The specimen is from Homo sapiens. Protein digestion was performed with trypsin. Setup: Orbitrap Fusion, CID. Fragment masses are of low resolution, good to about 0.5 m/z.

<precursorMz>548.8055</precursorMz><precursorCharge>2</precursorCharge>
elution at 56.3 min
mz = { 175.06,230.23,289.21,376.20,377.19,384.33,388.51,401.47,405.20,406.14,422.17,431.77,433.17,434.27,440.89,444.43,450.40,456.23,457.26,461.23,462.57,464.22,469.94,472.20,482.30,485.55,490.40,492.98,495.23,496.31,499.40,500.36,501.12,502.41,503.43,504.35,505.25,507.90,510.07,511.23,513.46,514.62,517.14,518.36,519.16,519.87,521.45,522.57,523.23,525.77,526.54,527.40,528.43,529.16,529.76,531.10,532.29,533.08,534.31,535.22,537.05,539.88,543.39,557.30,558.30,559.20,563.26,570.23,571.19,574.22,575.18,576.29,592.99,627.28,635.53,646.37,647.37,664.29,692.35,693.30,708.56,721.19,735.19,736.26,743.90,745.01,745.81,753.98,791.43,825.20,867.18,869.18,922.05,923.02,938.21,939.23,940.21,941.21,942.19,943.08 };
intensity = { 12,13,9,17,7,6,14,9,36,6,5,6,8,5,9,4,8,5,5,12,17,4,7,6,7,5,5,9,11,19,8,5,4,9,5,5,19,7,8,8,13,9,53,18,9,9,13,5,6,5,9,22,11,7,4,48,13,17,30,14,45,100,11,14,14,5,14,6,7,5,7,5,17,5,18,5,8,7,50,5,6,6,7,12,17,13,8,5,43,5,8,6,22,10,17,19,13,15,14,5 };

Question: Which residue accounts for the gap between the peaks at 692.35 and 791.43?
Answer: The step is 99.08; valine (V) has residue mass 99.07 and matches it.

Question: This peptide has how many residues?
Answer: 7 residues.

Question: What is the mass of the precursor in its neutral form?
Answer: Neutral mass = 2 × (m/z − 1.00728) = 1095.596 Da.

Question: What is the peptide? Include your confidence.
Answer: (+229.16)-GYIEVMR [95%]

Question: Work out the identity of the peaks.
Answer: 175.06 (y1); 405.20 (y3); 534.31 (y4); 647.37 (y5); 563.26 (b3); 692.35 (b4); 791.43 (b5); 422.17 (a2); 539.88 (precursor-18^2); 406.14 (y3 M+1); 535.22 (y4 M+1); 693.30 (b4 M+1)